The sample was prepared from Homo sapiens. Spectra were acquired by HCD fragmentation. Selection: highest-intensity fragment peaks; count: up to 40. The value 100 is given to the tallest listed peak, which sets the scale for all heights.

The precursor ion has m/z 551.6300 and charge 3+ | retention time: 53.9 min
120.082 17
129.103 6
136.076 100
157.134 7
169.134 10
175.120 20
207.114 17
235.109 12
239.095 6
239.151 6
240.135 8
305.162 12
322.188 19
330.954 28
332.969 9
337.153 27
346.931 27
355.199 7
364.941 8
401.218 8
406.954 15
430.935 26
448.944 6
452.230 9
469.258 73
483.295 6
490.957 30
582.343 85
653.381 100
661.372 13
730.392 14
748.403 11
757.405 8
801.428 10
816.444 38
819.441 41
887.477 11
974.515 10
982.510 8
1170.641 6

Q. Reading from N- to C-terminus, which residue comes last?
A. Arginine, i.e. R.

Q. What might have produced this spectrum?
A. EPQKPVSAYALFFR
Probability: 0.90
Also possible: none close

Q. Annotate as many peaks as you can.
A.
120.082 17 imm. F
129.103 6 unassigned
136.076 100 imm. Y
157.134 7 unassigned
169.134 10 unassigned
175.120 20 y1
207.114 17 internal-AY-CO
235.109 12 internal-AY
239.095 6 unassigned
239.151 6 unassigned
240.135 8 unassigned
305.162 12 y2-NH3
322.188 19 y2
330.954 28 unassigned
332.969 9 unassigned
337.153 27 b3-H2O
346.931 27 unassigned
355.199 7 internal-PVSA
364.941 8 unassigned
401.218 8 unassigned
406.954 15 unassigned
430.935 26 unassigned
448.944 6 unassigned
452.230 9 y3-NH3
469.258 73 y3
483.295 6 unassigned
490.957 30 unassigned
582.343 85 y4
653.381 100 y5
661.372 13 b6-H2O
730.392 14 unassigned
748.403 11 b7-H2O
757.405 8 unassigned
801.428 10 unassigned
816.444 38 y6
819.441 41 b8-H2O
887.477 11 y7
974.515 10 y8
982.510 8 b9-H2O
1170.641 6 y10

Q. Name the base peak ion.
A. m/z 136.076 represents imm. Y, namely the immonium ion of tyrosine.